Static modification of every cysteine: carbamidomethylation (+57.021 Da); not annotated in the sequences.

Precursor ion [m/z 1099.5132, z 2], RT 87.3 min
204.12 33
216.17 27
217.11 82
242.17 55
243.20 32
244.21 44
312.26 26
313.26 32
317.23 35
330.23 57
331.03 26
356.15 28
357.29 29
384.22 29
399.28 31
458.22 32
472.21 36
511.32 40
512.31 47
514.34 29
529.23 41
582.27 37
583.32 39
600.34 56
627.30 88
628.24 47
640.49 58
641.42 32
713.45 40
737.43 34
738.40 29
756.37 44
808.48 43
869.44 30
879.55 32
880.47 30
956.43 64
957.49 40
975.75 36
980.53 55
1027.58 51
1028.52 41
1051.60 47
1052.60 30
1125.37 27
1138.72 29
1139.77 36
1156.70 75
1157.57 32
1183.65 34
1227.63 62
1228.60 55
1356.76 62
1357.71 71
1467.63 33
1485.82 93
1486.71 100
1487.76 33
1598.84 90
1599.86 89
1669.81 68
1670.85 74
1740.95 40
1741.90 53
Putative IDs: unknown

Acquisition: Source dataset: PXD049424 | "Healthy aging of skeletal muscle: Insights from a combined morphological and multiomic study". The origin of the sample is Homo sapiens. Protein digestion was performed with trypsin. Instrument used: Orbitrap Fusion Lumos. Fragmentation used: HCD. MS2 resolution: low (0.5 m/z tolerance).